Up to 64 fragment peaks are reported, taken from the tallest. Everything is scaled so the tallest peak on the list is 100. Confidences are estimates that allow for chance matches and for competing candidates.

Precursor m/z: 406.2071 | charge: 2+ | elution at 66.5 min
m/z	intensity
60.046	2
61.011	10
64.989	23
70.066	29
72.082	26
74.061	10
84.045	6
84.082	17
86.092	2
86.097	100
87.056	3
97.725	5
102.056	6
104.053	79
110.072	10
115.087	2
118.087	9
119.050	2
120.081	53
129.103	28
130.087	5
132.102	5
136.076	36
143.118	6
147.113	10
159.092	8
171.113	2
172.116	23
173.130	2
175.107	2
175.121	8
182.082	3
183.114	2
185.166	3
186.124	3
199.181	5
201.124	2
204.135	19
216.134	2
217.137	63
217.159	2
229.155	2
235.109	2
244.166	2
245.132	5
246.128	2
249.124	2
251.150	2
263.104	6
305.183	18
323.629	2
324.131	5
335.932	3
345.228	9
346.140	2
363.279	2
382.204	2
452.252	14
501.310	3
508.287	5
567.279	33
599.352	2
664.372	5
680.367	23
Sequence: MLDFTGK (secure, 99%)
Mods: none | Monoisotopic mass: 810.3946 Da | Precursor error: +6.2 ppm | Bonds covered: 6 of 6 | From protein: ACB domain-containing protein (NEMVEDRAFT_v1g81002, A7RG39) | Protein positions: 42-48 | Precursor neutral mass: 810.400 Da | Specificity: one end was not made by the enzyme
Peak identities:
74.06: T immonium
84.08: K-17 immonium
86.10: L/I immonium
104.05: M immonium
120.08: F immonium
129.10: y1-18
130.09: y1-17
147.11: y1
186.12: y2-18
204.14: y2
217.14: a2
235.11: int. DF-28
245.13: b2
249.12: int. FT
263.10: int. DF
305.18: y3
452.25: y4
567.28: y5
680.37: y6

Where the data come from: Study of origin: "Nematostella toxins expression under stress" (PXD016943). The sample was prepared from Nematostella vectensis. The study asks how abiotic stress affects venom (toxin) production in the sea anemone Nematostella vectensis from populations along a latitudinal cline. For proteomics, female polyps from a Massachusetts and a North Carolina population were exposed to a combined stress (heat, salinity, UV) or kept at control conditions, and their proteomes were compared by label-free quantification, with control and stress samples run in pairs and technical triplicates. Conditions of this sample: material: whole polyps (3 females pooled); strain: North Carolina population; treatment: control (20 °C, normal conditions). Protease: trypsin. Spectra were acquired by HCD fragmentation; the instrument was Q Exactive.